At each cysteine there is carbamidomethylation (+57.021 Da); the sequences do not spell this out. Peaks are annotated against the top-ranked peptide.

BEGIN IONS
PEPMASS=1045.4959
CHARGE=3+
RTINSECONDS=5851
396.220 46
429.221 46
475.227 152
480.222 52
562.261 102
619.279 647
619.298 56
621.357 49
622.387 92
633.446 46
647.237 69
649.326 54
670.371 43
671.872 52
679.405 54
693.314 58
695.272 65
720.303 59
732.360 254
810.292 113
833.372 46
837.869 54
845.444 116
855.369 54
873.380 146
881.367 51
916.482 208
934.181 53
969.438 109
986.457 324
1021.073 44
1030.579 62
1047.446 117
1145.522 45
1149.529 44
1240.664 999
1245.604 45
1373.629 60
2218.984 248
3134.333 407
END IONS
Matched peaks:
475.227	y5
562.261	y6 +S
619.279	y7 +G
732.360	y8 +L
845.444	y9 +L
916.482	y10 +A
1240.664	y13 +PNI
670.371	y14^2 +V
429.221	b3 +EWL
873.380	b7
986.457	b8 +I
1149.529	b9 +Y
2218.984	b18
855.369	b7-H2O
969.438	b8-NH3
Plausible peptides:
#1 EWLNSQDIYCELEDVPNIALLGSGGGER (prob. 90%)
Modifications: only the fixed ones; Monoisotopic mass: 3133.4662 Da; Backbone bonds with an ion: 12 of 27; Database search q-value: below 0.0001; Protein: Cytosolic phospholipase A2 zeta-like (LOC115194415, A0A673WMD8); Position in protein: 34-61; Observed mass: 3133.466 Da; Order not fixed by the main ion series: E1-L3, N4-D7, C10-D14, P16-I18, G24-R28

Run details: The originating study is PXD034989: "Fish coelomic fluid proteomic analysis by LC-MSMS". For digestion, trypsin was used. Spectra from timsTOF Pro.